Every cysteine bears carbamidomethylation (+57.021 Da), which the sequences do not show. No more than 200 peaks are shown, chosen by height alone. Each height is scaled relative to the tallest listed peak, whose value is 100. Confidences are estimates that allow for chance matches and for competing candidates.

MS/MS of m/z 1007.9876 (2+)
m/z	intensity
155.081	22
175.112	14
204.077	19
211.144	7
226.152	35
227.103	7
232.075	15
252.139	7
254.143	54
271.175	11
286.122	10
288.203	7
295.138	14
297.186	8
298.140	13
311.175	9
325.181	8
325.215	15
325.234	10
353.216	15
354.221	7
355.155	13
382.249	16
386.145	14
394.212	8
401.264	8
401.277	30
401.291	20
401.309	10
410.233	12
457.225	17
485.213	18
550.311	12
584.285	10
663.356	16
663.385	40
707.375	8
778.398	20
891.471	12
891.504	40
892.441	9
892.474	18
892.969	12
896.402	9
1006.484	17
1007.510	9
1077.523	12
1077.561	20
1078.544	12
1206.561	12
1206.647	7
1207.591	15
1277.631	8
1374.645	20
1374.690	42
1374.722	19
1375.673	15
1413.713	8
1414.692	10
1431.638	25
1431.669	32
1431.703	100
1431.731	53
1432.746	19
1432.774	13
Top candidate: CAPGVVGPAEADIDFDIIR, probability 0.99
Calculated mass: 2013.9830 Da; Precursor mass error: -11.1 ppm; Share of listed intensity explained: 42%; Protein: Filamin-A (FLNA, P21333); Protein positions: 810-828; Species: Homo sapiens; Precursor neutral mass: 2013.961 Da; Residues the ladder does not order: C1-A2, P3-G4, A9-E10, A11-D12, F15-D16, I18-R19
Peak labels:
a2	204.077
b2	232.075
y2-NH3	271.175
y2	288.203
int. PAE	298.140
int. PGVV	353.216
int. PGVV isotope	354.221
b4	386.145
y3	401.291
a5	457.225
b5	485.213
b6	584.285
y5	663.385
y6	778.398
y7	891.504
y17²⁺	892.474
y17²⁺ isotope	892.969
y9	1077.561
y11	1277.631
y12	1374.690
y13-H2O	1413.713
y13-NH3	1414.692
y13	1431.703

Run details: Source organism: Homo sapiens. Tryptic digest of 4 µg cell lysate injected directly onto a 2 m, 100 µm i.d. monolithic silica C18 capillary column; 8 h gradient at 500 nL/min; TripleTOF 5600. The sample: strain: 201B7 induced pluripotent stem cell line (passage 32); material: cell lysate tryptic digest. Proteolysis was carried out with trypsin. MS/MS acquired on TripleTOF 5600.